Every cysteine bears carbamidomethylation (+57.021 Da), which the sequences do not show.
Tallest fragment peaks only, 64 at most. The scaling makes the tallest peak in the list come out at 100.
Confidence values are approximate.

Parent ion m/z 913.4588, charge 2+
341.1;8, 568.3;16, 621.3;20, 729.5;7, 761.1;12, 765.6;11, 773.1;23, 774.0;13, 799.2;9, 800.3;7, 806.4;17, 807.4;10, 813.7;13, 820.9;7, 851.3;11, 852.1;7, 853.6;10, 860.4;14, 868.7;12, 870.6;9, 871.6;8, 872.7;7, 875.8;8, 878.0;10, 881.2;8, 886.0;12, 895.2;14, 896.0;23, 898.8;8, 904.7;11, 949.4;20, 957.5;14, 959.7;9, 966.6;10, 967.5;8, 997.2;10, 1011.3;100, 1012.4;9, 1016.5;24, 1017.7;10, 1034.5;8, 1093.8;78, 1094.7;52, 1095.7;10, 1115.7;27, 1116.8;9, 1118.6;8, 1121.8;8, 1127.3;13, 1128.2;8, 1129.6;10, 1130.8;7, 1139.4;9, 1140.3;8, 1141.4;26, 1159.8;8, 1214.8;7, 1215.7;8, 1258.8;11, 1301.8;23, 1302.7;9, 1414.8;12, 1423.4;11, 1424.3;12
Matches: none found

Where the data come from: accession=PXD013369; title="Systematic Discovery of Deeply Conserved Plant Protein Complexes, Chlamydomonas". The sample under study is from Chlamydomonas reinhardtii. Sample details: run type: fraction series; strain: UTEX 2337 (cell wall-less); material: whole cells; extract: nuclear extract (CelLytic PN kit); method: size exclusion fractionation (BioSep-SEC-s4000), Orbitrap Fusion; fraction: 27. enzyme=trypsin. Low-resolution MS/MS; allow 0.5 m/z on fragment masses.